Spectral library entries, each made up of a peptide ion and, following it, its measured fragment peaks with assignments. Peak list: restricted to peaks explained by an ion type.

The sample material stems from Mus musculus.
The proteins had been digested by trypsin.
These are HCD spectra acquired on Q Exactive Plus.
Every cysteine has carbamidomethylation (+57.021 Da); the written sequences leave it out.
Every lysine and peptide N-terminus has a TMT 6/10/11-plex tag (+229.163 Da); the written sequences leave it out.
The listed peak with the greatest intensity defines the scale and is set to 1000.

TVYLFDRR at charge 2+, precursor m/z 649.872
112.087  62 [immonium R-NH3], 120.080  185 [immonium F],
136.075  137 [immonium Y], 157.108  64 [y1-H2O],
158.091  72 [y1-NH3], 175.118  1000 [y1],
230.169  313 [whole tag], 313.208  146 [y2-H2O],
314.192  69 [y2-NH3], 331.217  420 [b1],
402.289  76 [a2], 412.273  37 [b2-H2O],
430.283  182 [b2], 562.815  85 [b7 2+],
565.353  50 [a3], 593.346  191 [b3],
640.866  280 [p-H2O 2+], 641.364  297 [p-NH3 2+],
706.429  137 [b4], 968.521  184 [b6]
Probability correct: 0.98

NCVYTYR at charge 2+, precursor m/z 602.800
112.087  92 [immonium R-NH3], 136.075  1000 [immonium Y],
158.092  248 [y1-NH3], 175.118  948 [y1],
230.169  578 [whole tag], 237.122  194 [internal-YT-CO],
247.107  61 [internal-YT-H2O], 265.117  123 [internal-YT],
316.217  114 [a1], 321.155  237 [y2-NH3],
338.180  125 [y2], 344.212  254 [b1],
422.203  76 [y3-NH3], 439.228  77 [y3],
476.247  181 [a2], 504.242  525 [b2],
575.315  245 [a3], 594.287  170 [p-NH3 2+],
738.379  95 [a4], 766.372  412 [b4],
849.411  107 [b5-H2O], 861.386  103 [y6],
867.418  220 [b5]
Probability correct: 0.99

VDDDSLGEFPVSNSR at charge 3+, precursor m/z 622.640
102.055  170 [immonium E], 120.081  1000 [immonium F],
169.133  228 [internal-PV-CO], 175.119  179 [y1],
187.071  196 [internal-GE], 197.128  91 [internal-PV],
230.170  815 [whole tag], 245.125  69 [y2-NH3],
329.238  74 [b1], 330.176  155 [y6 2+],
444.264  118 [b2], 463.225  285 [y4],
559.289  156 [b3], 562.293  185 [y5],
659.345  684 [y6], 674.317  335 [b4],
733.354  65 [a5], 743.339  173 [b5-H2O],
761.349  387 [b5], 806.414  122 [y7],
846.438  66 [a6], 874.434  76 [b6],
931.454  168 [b7], 992.477  75 [y9],
1060.495  154 [b8]
Probability correct: 0.99

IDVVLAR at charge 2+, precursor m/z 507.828
112.087  76 [immonium R-NH3], 158.092  235 [y1-NH3],
175.118  1000 [y1], 229.129  223 [y2-NH3],
230.169  629 [whole tag], 246.156  74 [y2],
314.170  77 [internal-DVV], 315.259  145 [a1],
342.213  105 [y3-NH3], 343.254  164 [b1],
359.239  52 [y3], 458.279  630 [b2],
458.307  61 [y4], 529.352  51 [a3],
557.347  452 [b3], 557.378  286 [y5],
628.424  71 [a4], 656.416  641 [b4],
672.403  138 [y6], 769.499  219 [b5]
Probability correct: 0.98

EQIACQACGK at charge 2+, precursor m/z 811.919
230.169  1000 [whole tag], 331.216  211 [a1],
359.211  507 [b1], 376.273  126 [y1],
433.295  260 [y2], 459.275  148 [a2],
487.269  767 [b2], 572.357  220 [a3],
593.325  262 [y3], 600.352  348 [b3],
664.361  246 [y4], 671.388  188 [b4],
775.396  60 [y5-NH3], 792.420  114 [y5],
803.413  184 [p-NH3 2+], 831.419  146 [b5],
931.483  47 [a6], 952.447  173 [y6],
959.476  131 [b6], 1023.485  249 [y7],
1030.514  113 [b7], 1136.566  96 [y8],
1190.538  47 [b8], 1264.627  77 [y9]
Probability correct: 0.99

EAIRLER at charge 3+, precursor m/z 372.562
102.055  187 [immonium E], 112.087  294 [immonium R-NH3],
158.092  174 [y1-NH3], 175.118  1000 [y1],
230.169  728 [whole tag], 278.662  95 [y4-NH3 2+],
304.160  208 [y2], 331.216  137 [a1],
350.219  297 [b4 2+], 359.211  491 [b1],
379.236  350 [y6 2+], 402.253  185 [a2],
417.243  390 [y3], 430.248  853 [b2],
471.284  119 [b6 2+], 543.332  142 [b3],
556.318  272 [y4-NH3], 669.401  91 [y5-NH3],
740.437  129 [y6-NH3]
Probability correct: 0.99